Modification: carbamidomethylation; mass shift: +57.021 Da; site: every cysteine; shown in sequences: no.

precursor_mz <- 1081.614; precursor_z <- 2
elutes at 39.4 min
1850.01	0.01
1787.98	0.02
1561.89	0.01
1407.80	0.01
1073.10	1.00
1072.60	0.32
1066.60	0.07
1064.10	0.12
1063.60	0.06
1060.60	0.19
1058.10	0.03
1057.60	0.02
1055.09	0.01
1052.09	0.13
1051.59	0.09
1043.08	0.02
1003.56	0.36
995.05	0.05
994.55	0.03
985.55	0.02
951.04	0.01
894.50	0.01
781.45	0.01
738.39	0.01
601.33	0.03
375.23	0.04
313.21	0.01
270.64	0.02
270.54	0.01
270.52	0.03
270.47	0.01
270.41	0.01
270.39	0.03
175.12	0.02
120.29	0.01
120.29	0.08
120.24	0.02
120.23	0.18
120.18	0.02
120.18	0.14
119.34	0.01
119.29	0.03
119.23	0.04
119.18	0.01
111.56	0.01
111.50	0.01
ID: RRAGLGSGLSLSGLVHPELSR
Confidence: 90%
Close rivals: none found
Formula: C92H160N32O28
Intensity explained: 61%
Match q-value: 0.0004
Observed mass: 2161.213 Da
Explained peaks: 175.12 = y1; 375.23 = y3; 601.33 = y5; 738.39 = y6; 1407.80 = y13; 1850.01 = y19; 1003.56 = y20^2; 313.21 = b2; 1561.89 = b16; 781.45 = b16^2; 1787.98 = b18; 894.50 = b18^2; 951.04 = b19^2; 994.55 = b20^2; 995.05 = y20-NH3^2; 1051.59 = b11-NH3; 985.55 = b20-H2O^2; 1072.60 = prec-H2O^2; 1073.10 = prec-NH3^2

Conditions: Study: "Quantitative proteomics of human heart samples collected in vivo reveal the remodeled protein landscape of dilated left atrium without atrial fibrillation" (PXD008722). Source species: Homo sapiens. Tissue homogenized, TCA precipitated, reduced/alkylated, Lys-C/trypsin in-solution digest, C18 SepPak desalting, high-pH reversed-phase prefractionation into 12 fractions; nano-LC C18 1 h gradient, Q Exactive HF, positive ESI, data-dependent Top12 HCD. Sample conditions: material: right atrium biopsy; clinical group: mitral valve regurgitation; fraction: 6. Digestion: trypsin. These are HCD spectra.